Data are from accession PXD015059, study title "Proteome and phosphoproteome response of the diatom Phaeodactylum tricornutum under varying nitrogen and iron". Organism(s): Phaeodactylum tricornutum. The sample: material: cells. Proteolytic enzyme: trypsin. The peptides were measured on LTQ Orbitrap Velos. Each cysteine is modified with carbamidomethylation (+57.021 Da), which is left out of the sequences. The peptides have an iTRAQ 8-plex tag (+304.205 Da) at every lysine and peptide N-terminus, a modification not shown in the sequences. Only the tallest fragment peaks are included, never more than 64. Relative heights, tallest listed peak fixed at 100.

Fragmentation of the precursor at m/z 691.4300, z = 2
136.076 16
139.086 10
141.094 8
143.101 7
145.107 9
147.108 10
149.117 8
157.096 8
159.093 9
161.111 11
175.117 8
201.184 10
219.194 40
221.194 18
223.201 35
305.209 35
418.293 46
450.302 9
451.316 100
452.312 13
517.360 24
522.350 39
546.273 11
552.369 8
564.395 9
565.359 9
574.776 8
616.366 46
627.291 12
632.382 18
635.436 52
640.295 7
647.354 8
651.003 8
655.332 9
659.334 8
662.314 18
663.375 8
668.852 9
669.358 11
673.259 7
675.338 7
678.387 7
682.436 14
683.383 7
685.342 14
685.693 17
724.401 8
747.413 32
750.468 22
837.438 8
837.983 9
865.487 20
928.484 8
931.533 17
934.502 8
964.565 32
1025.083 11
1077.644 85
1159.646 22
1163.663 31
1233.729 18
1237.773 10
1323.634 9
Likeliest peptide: LVDDAIK
ID confidence: 50%
Could also be: LVDDALK, probability 50%
The sequence fits with Ile and with Leu.
Annotated peaks (top candidate):
- 305.209: tag ion
- 418.293: b1
- 451.316: y1
- 517.360: b2
- 564.395: y2
- 632.382: b3
- 635.436: y3
- 747.413: b4
- 750.468: y4
- 865.487: y5
- 931.533: b6
- 964.565: y6